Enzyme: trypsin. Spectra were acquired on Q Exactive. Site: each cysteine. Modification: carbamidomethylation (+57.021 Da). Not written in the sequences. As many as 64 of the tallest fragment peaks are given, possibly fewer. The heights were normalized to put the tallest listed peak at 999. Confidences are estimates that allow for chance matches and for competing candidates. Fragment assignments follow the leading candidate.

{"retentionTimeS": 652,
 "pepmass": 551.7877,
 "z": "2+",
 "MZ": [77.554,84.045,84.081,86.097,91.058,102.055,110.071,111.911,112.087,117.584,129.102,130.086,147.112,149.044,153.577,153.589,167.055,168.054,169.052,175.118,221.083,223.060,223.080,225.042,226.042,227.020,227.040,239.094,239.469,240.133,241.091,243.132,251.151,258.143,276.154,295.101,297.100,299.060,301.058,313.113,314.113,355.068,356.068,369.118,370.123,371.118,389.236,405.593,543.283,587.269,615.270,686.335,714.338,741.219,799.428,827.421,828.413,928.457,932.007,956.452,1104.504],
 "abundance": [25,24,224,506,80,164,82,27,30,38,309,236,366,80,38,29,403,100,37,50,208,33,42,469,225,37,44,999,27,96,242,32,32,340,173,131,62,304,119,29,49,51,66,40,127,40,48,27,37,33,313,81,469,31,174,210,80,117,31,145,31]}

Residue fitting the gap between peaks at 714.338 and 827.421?
Measured gap 113.083 versus residue mass 113.084: a match to leucine or isoleucine (L/I).

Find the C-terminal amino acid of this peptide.
K, lysine.

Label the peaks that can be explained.
86.10: imm L/I
714.34: b6
147.11: y1
258.14: y2-H2O
615.27: b5
129.10: y1-H2O
130.09: y1-NH3
84.08: imm K-NH3
827.42: b7
799.43: a7
276.15: y2
102.06: imm E
928.46: y8-H2O
389.24: y3
112.09: imm R-NH3
84.05: imm E-H2O

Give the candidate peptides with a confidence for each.
RAEEEVIEK
Estimated probability: 0.99

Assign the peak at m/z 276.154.
At m/z 276.154 the ion is y2, which denotes the last 2 residues (EK), charge 1+.